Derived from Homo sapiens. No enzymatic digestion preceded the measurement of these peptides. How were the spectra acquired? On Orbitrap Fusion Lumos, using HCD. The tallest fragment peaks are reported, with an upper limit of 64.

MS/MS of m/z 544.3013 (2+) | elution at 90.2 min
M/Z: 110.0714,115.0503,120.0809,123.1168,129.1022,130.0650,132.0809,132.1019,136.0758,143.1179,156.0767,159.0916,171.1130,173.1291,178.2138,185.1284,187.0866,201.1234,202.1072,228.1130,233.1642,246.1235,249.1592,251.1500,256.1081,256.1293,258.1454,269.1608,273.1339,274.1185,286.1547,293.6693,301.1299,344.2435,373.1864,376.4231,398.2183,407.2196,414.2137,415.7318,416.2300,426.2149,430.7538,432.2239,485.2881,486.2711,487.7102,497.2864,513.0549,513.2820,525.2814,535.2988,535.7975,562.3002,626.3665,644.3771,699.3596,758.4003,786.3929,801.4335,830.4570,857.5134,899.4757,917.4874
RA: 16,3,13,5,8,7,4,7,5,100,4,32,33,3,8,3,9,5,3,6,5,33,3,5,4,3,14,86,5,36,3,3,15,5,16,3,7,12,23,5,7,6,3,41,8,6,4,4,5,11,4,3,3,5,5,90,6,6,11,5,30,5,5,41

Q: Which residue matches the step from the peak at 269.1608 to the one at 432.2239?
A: The residue mass of tyrosine (Y) is 163.0633, which matches the gap of 163.0631.

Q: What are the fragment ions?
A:
| m/z | ion |
|---|---|
| 132.10 | y1 +L |
| 269.16 | y2 +H |
| 432.22 | y3 +Y |
| 644.38 | y5 +VL |
| 830.46 | y6 +W |
| 415.73 | y6 2+ |
| 917.49 | y7 +S |
| 171.11 | b2 +GL |
| 258.15 | b3 +S |
| 251.15 | y2-H2O |
| 414.21 | y3-H2O |
| 899.48 | y7-H2O |
| 426.21 | b4-H2O |
| 525.28 | b5-H2O |
| 801.43 | b7-H2O |
| 143.12 | a2 |
| 535.30 | prec-H2O 2+ |
| 173.13 | int(LS-CO) |
| 201.12 | int(LS) |
| 246.12 | int(SW-CO) |
| 256.11 | int(SW-H2O) |
| 273.13 | int(YH-CO) |
| 274.12 | int(SW) |
| 286.15 | int(WV) |
| 301.13 | int(YH) |
| 373.19 | int(SWV) |
| 486.27 | int(LSWV) |
| 513.28 | int(VLYH) |
| 562.30 | int(WVLY) |
| 110.07 | imm(H) |
| 136.08 | imm(Y) |
| 159.09 | imm(W) |
| 535.80 | prec-H2O 2+ isotope |

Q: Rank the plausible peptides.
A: GLSWVLYHL (0.99)